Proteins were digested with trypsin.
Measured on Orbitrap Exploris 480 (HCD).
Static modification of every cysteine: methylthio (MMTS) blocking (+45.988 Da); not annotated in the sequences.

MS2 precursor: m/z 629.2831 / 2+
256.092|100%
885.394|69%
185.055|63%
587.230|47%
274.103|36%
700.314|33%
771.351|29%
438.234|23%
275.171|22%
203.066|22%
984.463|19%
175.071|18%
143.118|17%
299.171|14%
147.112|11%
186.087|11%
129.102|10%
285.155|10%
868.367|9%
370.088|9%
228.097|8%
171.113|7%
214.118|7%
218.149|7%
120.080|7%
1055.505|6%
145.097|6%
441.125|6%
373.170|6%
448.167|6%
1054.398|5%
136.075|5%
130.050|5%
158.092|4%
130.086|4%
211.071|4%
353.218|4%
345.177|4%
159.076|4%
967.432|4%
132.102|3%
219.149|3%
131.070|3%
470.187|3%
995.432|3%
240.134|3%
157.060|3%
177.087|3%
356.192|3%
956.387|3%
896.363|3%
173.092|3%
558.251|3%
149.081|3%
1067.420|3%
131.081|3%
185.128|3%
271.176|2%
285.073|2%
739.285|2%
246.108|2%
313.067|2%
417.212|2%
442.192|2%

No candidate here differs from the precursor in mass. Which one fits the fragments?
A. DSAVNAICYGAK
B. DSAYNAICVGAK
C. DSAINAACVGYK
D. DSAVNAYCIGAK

Chosen: A (DSAVNAICYGAK).

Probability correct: 0.99
Labelled peaks:
129.102,y1-H2O
130.086,y1-NH3
131.081,int. SA-CO
136.075,imm(Y)
143.118,int. AV-CO
147.112,y1
158.092,int. NA-CO
159.076,int. SA
171.113,int. AV
175.071,a2
185.055,b2-H2O
185.128,int. AI
186.087,int. NA
203.066,b2
214.118,int. VN
218.149,y2
246.108,a3
256.092,b3-H2O
274.103,b3
275.171,y3
285.073,int. CY-CO
285.155,int. AVN
299.171,int. NAI
313.067,int. CY
345.177,a4
356.192,int. AVNA
370.088,int. CYG
373.170,b4
438.234,y4
441.125,int. CYGA
448.167,int. NAIC
470.187,b5-NH3
558.251,b6
587.230,y5
700.314,y6
771.351,y7
868.367,y8-NH3
885.394,y8
967.432,y9-NH3
984.463,y9
1055.505,y10